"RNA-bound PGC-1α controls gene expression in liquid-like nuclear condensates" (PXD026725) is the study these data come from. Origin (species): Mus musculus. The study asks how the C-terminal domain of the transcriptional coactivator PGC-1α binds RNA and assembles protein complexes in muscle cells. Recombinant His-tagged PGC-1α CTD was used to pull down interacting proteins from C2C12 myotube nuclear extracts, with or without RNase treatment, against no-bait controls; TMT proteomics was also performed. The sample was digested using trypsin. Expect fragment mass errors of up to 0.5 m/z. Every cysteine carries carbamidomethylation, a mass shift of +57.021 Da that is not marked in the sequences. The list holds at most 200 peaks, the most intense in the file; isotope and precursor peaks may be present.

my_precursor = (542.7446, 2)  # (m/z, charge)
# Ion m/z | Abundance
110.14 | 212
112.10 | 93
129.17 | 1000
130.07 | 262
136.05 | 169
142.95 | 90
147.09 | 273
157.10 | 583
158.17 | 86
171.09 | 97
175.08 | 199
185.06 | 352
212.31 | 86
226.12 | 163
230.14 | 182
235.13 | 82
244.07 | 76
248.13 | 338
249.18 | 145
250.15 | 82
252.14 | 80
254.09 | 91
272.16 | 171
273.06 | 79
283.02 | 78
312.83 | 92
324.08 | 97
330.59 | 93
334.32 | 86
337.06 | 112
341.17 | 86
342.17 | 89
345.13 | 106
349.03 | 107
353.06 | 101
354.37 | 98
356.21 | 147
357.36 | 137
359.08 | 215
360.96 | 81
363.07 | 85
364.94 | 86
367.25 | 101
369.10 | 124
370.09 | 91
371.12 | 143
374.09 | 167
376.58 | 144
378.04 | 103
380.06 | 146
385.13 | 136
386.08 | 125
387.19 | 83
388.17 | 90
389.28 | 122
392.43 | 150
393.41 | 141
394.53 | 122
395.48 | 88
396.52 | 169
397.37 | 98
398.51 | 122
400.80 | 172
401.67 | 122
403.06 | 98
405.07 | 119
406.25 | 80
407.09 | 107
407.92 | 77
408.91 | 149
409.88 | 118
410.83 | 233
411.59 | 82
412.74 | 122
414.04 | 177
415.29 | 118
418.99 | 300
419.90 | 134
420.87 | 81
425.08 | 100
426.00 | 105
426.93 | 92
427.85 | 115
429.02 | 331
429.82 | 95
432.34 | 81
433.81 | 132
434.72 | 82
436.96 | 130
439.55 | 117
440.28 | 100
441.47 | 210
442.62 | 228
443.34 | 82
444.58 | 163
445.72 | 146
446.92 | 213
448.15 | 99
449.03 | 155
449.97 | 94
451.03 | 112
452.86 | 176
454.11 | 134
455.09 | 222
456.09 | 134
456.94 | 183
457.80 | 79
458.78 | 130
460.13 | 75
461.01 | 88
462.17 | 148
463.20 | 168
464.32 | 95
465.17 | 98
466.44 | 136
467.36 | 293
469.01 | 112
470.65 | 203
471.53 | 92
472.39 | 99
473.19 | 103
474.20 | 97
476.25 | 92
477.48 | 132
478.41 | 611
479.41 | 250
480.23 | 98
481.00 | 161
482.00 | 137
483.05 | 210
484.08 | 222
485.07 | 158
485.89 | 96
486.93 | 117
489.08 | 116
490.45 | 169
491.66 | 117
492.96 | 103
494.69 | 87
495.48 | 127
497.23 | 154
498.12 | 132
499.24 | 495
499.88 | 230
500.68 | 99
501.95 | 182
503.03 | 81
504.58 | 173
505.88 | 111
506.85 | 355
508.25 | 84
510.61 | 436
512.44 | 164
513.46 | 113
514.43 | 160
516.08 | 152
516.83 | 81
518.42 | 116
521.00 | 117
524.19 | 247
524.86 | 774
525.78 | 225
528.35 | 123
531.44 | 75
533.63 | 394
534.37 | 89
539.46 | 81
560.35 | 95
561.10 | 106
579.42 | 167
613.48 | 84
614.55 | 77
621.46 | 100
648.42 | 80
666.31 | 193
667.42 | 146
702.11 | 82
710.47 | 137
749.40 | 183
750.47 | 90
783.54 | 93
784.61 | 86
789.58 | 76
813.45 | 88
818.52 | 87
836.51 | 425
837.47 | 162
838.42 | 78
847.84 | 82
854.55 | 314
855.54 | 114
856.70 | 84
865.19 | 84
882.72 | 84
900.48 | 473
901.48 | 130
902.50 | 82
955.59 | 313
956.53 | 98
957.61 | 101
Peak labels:
147.09,y1 +K
248.13,y2 +T
478.41,y4 +TE
579.42,y5 +T
666.31,y6 +S
813.45,y7 +M(+15.99)
900.48,y8 +S
499.24,y9(2+) +P
185.06,b2 +SP
272.16,b3 +S
418.99,b4 +M(+15.99)
129.17,y1-H2O
460.13,y4-H2O
254.09,b3-H2O
157.10,a2
244.07,a3
533.63,parent-H2O(2+)
479.41,y4 iso1
901.48,y8 iso1
Peptide matches:
1) SPSM(+15.99)STTETK (confidence 0.99)
Theoretical neutral mass: 1083.4754 Da; Cleavages seen: 8 of 9; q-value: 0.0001; Order not shown by the fragments: T7-E8